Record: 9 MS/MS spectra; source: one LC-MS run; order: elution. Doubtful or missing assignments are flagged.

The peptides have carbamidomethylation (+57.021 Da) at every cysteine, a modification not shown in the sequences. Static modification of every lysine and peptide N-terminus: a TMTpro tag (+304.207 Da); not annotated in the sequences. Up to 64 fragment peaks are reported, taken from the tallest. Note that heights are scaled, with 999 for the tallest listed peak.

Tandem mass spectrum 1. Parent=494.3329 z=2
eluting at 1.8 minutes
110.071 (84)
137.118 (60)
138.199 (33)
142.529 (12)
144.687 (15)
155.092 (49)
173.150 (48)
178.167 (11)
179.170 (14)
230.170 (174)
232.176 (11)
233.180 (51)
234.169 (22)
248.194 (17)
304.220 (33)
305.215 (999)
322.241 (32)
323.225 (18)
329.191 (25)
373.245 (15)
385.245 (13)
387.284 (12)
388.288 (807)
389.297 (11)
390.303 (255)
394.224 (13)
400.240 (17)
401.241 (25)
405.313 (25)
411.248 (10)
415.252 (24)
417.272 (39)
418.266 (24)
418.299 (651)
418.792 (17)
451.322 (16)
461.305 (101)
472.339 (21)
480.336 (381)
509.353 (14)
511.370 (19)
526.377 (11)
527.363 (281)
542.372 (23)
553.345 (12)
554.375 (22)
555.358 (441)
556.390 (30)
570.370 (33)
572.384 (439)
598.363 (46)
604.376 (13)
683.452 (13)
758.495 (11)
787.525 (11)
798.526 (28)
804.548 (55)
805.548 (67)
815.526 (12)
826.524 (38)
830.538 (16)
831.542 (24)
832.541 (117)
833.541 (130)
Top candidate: no confident match

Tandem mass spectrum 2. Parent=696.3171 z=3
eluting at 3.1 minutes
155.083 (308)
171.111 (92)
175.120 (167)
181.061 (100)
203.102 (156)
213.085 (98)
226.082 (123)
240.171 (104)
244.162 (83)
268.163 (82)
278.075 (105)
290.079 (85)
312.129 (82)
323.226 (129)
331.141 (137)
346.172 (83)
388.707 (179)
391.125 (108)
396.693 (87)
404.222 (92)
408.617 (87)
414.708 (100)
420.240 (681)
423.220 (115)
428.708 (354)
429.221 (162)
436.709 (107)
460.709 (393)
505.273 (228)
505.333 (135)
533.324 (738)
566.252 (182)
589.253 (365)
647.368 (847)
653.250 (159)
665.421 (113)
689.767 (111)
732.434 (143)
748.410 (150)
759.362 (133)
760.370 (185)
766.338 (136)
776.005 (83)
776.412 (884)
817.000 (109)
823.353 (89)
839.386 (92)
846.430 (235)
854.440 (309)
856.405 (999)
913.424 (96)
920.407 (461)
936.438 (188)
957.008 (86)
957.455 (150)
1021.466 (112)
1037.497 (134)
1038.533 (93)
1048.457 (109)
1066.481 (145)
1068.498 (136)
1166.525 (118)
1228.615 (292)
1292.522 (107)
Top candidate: none found

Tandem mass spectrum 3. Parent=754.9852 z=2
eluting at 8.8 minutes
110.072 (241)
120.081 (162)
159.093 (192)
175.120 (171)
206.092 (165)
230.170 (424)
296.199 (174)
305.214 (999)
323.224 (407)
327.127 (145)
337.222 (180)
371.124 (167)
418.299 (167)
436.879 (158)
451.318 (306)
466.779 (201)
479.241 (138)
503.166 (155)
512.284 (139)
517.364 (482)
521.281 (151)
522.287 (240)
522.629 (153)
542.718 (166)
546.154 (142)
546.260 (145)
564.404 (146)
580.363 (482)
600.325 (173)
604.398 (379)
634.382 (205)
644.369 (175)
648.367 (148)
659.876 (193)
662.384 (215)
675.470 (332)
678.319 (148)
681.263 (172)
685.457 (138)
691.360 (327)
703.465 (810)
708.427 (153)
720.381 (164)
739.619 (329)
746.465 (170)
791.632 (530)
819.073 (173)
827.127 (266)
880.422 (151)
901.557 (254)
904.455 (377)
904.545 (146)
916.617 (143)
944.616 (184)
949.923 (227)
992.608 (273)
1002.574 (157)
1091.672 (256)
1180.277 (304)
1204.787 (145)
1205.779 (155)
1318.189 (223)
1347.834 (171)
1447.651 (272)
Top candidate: LVSVLQNK
ID confidence: 75%
Also possible: something unlisted, probability 25%
Fragment ions:
305.21  intact tag
418.30  b1
451.32  y1
517.36  b2
604.40  b3
675.47  a4
685.46  b4-H2O
703.47  b4
746.47  prec-NH3++
916.62  a6
944.62  b6
992.61  y6
1091.67  y7

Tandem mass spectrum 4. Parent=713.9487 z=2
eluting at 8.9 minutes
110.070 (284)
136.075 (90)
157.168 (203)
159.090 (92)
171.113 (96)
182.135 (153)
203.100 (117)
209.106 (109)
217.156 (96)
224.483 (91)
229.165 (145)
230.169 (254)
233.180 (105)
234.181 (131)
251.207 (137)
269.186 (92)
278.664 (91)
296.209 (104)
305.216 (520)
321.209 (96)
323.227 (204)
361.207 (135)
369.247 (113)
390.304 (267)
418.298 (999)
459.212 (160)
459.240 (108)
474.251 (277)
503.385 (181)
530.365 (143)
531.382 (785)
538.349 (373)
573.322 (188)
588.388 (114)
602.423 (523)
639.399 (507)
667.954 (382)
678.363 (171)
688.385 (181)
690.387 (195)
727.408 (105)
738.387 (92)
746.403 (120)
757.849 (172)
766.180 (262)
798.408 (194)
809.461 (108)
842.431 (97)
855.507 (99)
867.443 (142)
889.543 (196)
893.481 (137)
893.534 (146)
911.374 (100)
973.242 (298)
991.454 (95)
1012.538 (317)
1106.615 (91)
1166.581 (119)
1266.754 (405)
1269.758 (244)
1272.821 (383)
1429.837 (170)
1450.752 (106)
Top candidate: no reliable match

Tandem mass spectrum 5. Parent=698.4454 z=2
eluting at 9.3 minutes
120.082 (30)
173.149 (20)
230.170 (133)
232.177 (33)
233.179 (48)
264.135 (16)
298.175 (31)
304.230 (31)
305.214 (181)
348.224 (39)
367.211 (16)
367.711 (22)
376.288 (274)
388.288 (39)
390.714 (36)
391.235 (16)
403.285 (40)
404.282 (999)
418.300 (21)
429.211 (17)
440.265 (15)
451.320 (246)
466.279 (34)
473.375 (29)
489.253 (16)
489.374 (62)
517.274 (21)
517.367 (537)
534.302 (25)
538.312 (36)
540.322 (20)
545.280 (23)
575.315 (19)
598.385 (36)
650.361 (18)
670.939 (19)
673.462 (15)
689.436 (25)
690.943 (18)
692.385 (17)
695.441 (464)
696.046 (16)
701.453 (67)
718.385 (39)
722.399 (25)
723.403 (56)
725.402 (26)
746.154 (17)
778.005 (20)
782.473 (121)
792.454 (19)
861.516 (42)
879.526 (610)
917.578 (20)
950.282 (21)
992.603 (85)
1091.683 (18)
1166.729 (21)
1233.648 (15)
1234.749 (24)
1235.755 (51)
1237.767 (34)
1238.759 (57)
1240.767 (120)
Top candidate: VIPSPFK
ID confidence: 90%
Also possible: none
Chemical formula: C55[13C]14H112N10[15N]4O15
Bond coverage: 6 of 6
Fragment ions:
120.08  imm(F)
298.18  int(IPS)
305.21  intact tag
376.29  a1
404.28  b1
429.21  int(PSPF)
440.27  y5++
451.32  y1
489.37  a2
517.37  b2
598.39  y2
689.44  prec-H2O++
695.44  y3
701.45  b4
782.47  y4
861.52  y5-H2O
879.53  y5
992.60  y6

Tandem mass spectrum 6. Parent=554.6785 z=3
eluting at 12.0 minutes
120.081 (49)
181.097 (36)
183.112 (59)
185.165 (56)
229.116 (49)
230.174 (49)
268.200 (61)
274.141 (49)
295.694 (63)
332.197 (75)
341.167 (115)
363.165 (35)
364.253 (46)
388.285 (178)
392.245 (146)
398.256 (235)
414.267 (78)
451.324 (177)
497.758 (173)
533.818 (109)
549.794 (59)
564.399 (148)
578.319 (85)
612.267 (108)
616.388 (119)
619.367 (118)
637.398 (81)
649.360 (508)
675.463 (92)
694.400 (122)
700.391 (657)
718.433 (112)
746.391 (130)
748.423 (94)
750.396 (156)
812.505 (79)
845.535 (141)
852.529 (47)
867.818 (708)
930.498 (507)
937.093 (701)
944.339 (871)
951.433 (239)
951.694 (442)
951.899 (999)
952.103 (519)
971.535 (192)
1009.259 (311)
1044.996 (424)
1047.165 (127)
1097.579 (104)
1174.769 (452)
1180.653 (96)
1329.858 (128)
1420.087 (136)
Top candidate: unidentified

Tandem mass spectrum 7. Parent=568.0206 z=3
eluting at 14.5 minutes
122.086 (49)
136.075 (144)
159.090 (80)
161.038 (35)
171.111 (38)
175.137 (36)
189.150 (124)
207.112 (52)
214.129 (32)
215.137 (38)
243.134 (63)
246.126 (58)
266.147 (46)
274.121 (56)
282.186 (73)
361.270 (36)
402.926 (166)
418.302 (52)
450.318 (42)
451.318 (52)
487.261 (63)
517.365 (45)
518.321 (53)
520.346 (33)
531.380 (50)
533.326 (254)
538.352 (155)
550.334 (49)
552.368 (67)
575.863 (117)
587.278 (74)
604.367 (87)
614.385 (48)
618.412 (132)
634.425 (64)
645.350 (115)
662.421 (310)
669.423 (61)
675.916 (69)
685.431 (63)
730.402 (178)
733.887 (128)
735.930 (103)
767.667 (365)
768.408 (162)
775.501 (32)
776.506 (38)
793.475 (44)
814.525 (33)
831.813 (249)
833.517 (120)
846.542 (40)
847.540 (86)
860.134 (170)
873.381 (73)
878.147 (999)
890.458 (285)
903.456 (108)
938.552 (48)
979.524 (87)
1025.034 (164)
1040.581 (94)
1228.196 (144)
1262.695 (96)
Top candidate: LLMIAIEYK
ID confidence: 90%
Also possible: none
Chemical formula: C68[13C]14H138N12[15N]4O19S
Bond coverage: 6 of 8
Fragment ions:
136.08  imm(Y)
451.32  y1
531.38  b2
614.39  y2
634.43  a3
662.42  b3
775.50  b4
846.54  b5

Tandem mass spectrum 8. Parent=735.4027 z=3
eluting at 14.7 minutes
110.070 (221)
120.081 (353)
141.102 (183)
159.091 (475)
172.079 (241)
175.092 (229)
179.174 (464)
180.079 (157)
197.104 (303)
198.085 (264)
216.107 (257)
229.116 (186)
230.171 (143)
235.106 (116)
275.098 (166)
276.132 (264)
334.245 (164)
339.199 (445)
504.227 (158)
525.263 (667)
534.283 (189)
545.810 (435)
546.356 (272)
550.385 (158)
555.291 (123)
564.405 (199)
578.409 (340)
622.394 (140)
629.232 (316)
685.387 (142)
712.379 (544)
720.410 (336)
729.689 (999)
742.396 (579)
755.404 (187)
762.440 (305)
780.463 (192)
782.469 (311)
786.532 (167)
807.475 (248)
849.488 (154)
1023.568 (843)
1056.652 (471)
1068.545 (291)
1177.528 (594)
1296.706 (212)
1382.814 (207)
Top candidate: GIASFQCLPALGLWNPR
ID confidence: 80%
Also possible: something unlisted, probability 20%
Fragment ions:
120.08  imm(F)
159.09  imm(W)
334.25  a1
339.20  int(PALG)
546.36  b3
685.39  y5
742.40  y6
762.44  b5-H2O
780.46  b5
1023.57  y9
1068.55  b7
1296.71  y11

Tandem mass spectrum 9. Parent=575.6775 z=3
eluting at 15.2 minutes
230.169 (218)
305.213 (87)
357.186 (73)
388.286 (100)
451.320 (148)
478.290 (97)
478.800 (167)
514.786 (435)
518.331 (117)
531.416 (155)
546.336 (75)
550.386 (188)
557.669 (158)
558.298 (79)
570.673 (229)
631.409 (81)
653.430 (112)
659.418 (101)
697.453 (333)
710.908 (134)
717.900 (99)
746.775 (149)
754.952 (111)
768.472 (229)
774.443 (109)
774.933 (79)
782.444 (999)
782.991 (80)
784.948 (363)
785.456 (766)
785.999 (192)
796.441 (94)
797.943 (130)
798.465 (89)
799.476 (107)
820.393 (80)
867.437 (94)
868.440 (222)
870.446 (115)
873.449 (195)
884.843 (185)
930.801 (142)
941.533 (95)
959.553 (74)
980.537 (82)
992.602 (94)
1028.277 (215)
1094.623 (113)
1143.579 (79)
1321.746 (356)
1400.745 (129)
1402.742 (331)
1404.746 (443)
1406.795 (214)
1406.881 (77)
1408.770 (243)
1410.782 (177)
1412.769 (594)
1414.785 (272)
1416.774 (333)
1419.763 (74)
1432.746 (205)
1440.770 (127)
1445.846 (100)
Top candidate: unknown

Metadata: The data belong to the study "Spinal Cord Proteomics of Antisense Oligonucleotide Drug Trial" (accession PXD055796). The sample was prepared from Homo sapiens. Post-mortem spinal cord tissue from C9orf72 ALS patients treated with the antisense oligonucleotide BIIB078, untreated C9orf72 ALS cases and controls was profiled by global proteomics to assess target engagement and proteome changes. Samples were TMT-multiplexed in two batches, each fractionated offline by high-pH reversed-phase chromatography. Conditions of this sample: run type: fraction series; material: spinal cord tissue; extract: high-pH reversed-phase peptide fraction; fraction: 43. Proteins were subjected to digestion with trypsin. Data were collected with HCD fragmentation on Orbitrap Astral.